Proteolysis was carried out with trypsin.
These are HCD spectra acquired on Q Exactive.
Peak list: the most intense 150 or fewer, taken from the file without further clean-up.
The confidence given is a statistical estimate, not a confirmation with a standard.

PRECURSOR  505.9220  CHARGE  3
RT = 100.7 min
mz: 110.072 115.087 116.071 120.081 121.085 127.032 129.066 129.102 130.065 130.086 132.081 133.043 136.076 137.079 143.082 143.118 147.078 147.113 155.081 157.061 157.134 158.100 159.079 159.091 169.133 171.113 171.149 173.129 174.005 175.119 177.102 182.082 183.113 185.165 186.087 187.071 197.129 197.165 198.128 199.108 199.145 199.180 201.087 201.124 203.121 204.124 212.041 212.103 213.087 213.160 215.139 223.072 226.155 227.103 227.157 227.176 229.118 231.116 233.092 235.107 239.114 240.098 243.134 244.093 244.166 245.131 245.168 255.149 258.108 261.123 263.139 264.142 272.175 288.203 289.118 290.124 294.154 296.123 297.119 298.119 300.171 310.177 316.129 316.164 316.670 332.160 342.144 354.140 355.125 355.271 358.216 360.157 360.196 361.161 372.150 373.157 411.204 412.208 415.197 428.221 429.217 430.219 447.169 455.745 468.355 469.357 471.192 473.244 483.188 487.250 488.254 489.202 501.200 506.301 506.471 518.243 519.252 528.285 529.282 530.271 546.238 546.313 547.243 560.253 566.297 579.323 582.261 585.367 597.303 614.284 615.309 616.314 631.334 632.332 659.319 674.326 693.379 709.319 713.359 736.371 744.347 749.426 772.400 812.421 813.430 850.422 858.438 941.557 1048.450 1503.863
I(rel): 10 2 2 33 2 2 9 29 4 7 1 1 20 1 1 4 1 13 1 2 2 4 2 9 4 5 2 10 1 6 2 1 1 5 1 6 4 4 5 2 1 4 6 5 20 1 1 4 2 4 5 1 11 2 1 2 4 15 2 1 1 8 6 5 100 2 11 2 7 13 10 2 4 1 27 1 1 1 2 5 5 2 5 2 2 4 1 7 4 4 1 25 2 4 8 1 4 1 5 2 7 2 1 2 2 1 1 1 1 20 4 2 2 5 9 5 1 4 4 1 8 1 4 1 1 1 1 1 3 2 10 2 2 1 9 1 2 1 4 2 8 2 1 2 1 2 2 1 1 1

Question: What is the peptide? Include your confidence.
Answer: MVEWLLEQGADPK (0.99)

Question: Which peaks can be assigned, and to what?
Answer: 129.102 (y1-H2O) | 130.086 (y1-NH3) | 147.113 (y1) | 159.091 (immonium W) | 203.121 (a2) | 204.124 (a2 M+1) | 226.155 (y2-H2O) | 227.157 (y2-H2O M+1) | 231.116 (b2) | 244.093 (internal GAD) | 244.166 (y2) | 245.168 (y2 M+1) | 332.160 (a3) | 342.144 (b3-H2O) | 360.157 (b3) | 361.161 (b3 M+1) | 372.150 (internal QGAD) | 373.157 (internal QGAD M+1) | 415.197 (internal VEW) | 429.217 (y8^2+) | 487.250 (y5) | 488.254 (y5 M+1) | 518.243 (a4) | 519.252 (a4 M+1) | 528.285 (internal VEWL) | 546.238 (b4) | 547.243 (b4 M+1) | 597.303 (y6-H2O) | 615.309 (y6) | 616.314 (y6 M+1) | 659.319 (b5) | 744.347 (y7) | 772.400 (b6)

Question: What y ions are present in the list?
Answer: y1, y2, y5, y6, y7 and y8.

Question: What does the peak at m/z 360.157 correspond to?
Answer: m/z 360.157 is b3: the first 3 residues (MVE), charge 1+.

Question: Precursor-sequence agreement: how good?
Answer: The m/z should be 505.9219 in theory, so the error is +0.2 ppm.

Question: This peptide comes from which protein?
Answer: Myotrophin (NEMVEDRAFT_v1g242297, A7S233), residues 82 to 94.